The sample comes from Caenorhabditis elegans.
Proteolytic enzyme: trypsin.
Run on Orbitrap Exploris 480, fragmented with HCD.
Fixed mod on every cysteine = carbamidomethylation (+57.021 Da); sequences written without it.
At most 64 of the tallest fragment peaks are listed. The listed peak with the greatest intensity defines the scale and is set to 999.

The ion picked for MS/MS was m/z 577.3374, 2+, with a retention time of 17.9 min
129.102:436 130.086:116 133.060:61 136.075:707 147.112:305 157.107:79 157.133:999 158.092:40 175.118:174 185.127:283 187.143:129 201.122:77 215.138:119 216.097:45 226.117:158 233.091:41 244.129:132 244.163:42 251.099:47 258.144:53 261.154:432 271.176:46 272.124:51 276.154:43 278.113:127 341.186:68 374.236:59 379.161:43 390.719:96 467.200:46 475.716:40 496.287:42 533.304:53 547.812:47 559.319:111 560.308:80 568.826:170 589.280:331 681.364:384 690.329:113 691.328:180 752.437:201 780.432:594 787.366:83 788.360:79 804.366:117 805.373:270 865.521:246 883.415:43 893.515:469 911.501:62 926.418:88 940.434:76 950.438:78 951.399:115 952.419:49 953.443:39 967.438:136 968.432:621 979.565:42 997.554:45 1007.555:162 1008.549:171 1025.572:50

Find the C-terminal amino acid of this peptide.
It is lysine (K).

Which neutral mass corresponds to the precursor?
Subtract 1.00728 from the m/z and multiply the result by 2: 1152.660 Da.

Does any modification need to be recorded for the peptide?
No, none to report.

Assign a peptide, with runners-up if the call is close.
- RPIEANVINK | 99%

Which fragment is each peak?
| m/z | ion |
|---|---|
| 129.102 | y1-H2O |
| 130.086 | y1-NH3 |
| 147.112 | y1 |
| 244.129 | y2-NH3 |
| 261.154 | y2 |
| 341.186 | b6 2+ |
| 374.236 | y3 |
| 390.719 | b7 2+ |
| 496.287 | b4 |
| 568.826 | parent-NH3 2+ |
| 681.364 | b6 |
| 752.437 | a7 |
| 780.432 | b7 |
| 865.521 | a8 |
| 893.515 | b8 |
| 979.565 | a9 |
| 997.554 | y9 |
| 1007.555 | b9 |